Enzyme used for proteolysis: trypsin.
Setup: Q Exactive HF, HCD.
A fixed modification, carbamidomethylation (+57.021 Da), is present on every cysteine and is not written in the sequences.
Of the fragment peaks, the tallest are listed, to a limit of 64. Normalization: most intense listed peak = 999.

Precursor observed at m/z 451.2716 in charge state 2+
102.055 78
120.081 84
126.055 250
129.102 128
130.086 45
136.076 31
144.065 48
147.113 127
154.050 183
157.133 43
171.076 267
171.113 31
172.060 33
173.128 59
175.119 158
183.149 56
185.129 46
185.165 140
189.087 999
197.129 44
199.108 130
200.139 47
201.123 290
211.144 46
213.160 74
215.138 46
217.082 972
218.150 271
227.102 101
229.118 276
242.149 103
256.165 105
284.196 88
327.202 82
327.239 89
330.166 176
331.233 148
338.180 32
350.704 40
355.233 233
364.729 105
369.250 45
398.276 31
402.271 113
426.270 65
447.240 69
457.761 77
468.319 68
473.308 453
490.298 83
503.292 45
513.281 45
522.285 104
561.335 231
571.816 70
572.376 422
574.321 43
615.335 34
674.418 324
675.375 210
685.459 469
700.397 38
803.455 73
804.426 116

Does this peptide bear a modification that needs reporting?
No.

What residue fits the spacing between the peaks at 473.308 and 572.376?
The gap amounts to 99.068; the matching residue is valine (V) at residue mass 99.068.

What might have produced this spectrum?
SELVAAIAK
Posterior probability: 99%
Runners-up: -

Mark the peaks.
102.055: immonium E | 129.102: y1-H2O | 130.086: y1-NH3 | 147.113: y1 | 157.133: internal AI-CO | 171.113: internal VA | 185.129: internal AI | 185.165: internal LV-CO | 189.087: a2 | 200.139: y2-H2O | 201.123: y2-NH3 | 213.160: internal LV | 217.082: b2 | 218.150: y2 | 242.149: internal VAA | 256.165: internal AAI | 284.196: internal LVA | 327.202: internal AAIA | 330.166: b3 | 331.233: y3 | 355.233: internal LVAA | 402.271: y4 | 473.308: y5 | 572.376: y6 | 685.459: y7

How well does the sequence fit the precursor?
The m/z calculates to 451.2713, so the error is +0.7 ppm.

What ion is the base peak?
m/z 189.087 is due to a2, that is, the first 2 residues (SE), charge 1+, minus CO.

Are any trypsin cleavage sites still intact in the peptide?
No missed cleavages.